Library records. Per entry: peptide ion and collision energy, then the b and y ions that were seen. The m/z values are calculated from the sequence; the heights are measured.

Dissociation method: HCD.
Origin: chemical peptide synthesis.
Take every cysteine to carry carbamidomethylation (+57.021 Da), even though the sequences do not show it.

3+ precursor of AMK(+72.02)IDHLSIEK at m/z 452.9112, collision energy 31
147.113 58 y1
203.085 17 b2
276.155 17 y2
316.160 10 b5^2
363.711 4 y6^2
384.689 8 b6^2
389.239 5 y3
403.201 8 b3
421.224 15 y7^2
476.271 37 y4
477.766 17 y8^2
516.285 5 b4
541.289 2 b9^2
577.824 100 y9^2
589.356 21 y5
631.312 5 b5
643.345 33 y10^2
726.414 10 y6
768.371 2 b6
841.441 27 y7
954.525 14 y8
1154.642 1 y9

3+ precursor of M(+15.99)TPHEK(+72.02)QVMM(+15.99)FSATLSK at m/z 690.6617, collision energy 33
147.113 33 y1
234.145 52 y2
249.090 23 b2
346.143 6 b3
347.229 22 y3
406.684 23 b6^2
448.277 31 y4
470.713 78 b7^2
483.202 13 b4
516.249 10 y9^2
519.314 20 y5
520.247 36 b8^2
585.768 11 b9^2
606.346 68 y6
612.245 12 b5
753.414 95 y7
812.361 44 b6
862.921 5 y14^2
900.450 77 y8
940.419 100 b7
1031.490 45 y9
1039.488 53 b8
1130.558 14 y10
1170.528 12 b9

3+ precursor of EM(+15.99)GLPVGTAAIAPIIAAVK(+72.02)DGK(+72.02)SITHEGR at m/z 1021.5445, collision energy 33
175.119 32 y1
232.140 11 y2
277.085 17 b2
334.107 37 b3
361.183 12 y3
447.191 17 b4
498.242 12 y4
528.775 3 y9^2
686.347 4 y11^2
712.374 7 y6
735.881 3 y12^2
799.406 16 y7
806.918 7 y14^2
863.460 8 y15^2
943.455 4 b10
968.529 21 y17^2
999.522 10 y8
1004.045 17 b20^2
1004.047 17 y18^2
1056.539 100 b11
1056.543 100 y9
1060.589 5 y19^2
1096.108 6 y20^2
1127.577 5 b12
1171.570 31 y10
1308.721 18 y25^2
1371.686 40 y11
1444.757 6 b28^2
1470.755 18 y12
1541.792 25 y13
1612.829 34 y14
1725.913 11 y15
1936.050 57 y17

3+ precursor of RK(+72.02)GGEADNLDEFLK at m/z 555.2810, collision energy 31
147.113 63 y1
204.136 2 y3^2
236.137 5 b4^2
260.197 31 y2
300.659 9 b5^2
326.171 8 y5^2
336.177 18 b6^2
357.224 23 b2
382.713 4 y6^2
393.691 6 b7^2
407.265 41 y3
414.246 15 b3
450.712 4 b8^2
471.267 74 b4
497.248 3 y8^2
507.254 14 b9^2
536.308 46 y4
564.768 2 b10^2
600.310 100 b5
651.335 88 y5
671.347 56 b6
764.419 31 y6
786.374 39 b7
878.462 38 y7
900.417 53 b8
993.489 17 y8
1064.526 4 y9
1257.571 2 b11
1404.639 7 b12

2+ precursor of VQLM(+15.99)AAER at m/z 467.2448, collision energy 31
175.119 25 y1
228.134 82 b2
297.139 9 y5^2
304.162 11 y2
341.218 7 b3
353.681 9 y6^2
375.199 20 y3
446.236 38 y4
488.254 1 b4
559.291 2 b5
593.271 34 y5
630.328 1 b6
706.355 100 y6
834.414 12 y7

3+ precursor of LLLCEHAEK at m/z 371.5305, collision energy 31
147.113 35 y1
227.175 37 b2
242.629 1 y4^2
276.155 10 y2
307.151 1 y5^2
347.193 18 y3
387.166 35 y6^2
443.708 100 y7^2
484.251 22 y4
500.250 27 y8^2
613.294 38 y5
773.325 96 y6
886.409 15 y7

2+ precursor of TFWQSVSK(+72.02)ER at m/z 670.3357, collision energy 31
175.119 94 y1
249.123 36 b2
304.162 21 y2
435.203 18 b3
504.278 6 y3
518.759 1 b8^2
563.261 3 b4
583.280 7 b9^2
591.310 34 y4
650.293 6 b5
690.378 18 y5
749.362 1 b6
777.410 100 y6
905.469 53 y7
1036.510 2 b8
1091.548 42 y8
1238.616 1 y9

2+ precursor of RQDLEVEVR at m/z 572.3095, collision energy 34
175.119 100 y1
274.187 93 y2
400.194 36 b3
502.298 11 y4
513.278 14 b4
631.341 5 y5
642.321 26 b5
741.389 15 b6
744.425 33 y6
859.452 15 y7
870.432 85 b7
969.500 15 b8
987.511 19 y8

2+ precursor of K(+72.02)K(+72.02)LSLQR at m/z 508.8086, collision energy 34
175.119 18 y1
303.178 7 y2
401.239 22 b2
408.751 1 y6^2
416.262 8 y3
503.294 38 y4
514.324 9 b3
601.356 2 b4
616.378 100 y5
714.440 1 b5
816.494 40 y6

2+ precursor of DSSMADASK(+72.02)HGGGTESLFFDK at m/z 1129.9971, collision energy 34
147.113 47 y1
262.140 100 y2
409.208 54 y3
556.277 58 y4
1157.547 70 y11
1294.606 52 y12

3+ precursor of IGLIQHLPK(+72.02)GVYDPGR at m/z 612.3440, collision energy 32
165.100 4 y3^2
171.113 15 b2
175.119 15 y1
232.140 1 y2
284.197 18 b3
329.193 100 y3
331.703 2 b6^2
388.245 2 b7^2
444.220 3 y4
482.248 2 y8^2
530.775 6 y9^2
536.829 1 b9^2
587.317 2 y10^2
607.283 17 y5
655.846 1 y11^2
662.398 15 b6
706.352 1 y6
719.875 1 y12^2
763.373 18 y7
775.482 11 b7
776.418 1 y13^2
832.960 2 y14^2
861.470 17 y15^2
872.535 1 b8
963.489 4 y8
1060.542 41 y9
1072.651 3 b9
1129.673 3 b10
1173.626 6 y10
1310.685 3 y11

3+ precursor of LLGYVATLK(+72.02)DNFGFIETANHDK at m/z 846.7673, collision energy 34
147.113 18 y1
200.103 8 y3^2
227.175 68 b2
262.140 13 y2
284.197 49 b3
399.199 30 y3
447.260 15 b4
513.242 26 y4
546.329 8 b5
584.279 23 y5
685.326 49 y6
718.413 6 b7
814.369 74 y7
831.497 5 b8
854.402 13 y14^2
910.944 8 y15^2
927.453 66 y8
961.468 23 y16^2
996.987 7 y17^2
1046.521 8 y18^2
1074.521 33 y9
1131.543 100 y10
1156.563 6 y20^2
1278.611 32 y11
1392.654 28 y12
1507.681 60 y13
1707.797 29 y14
1820.881 6 y15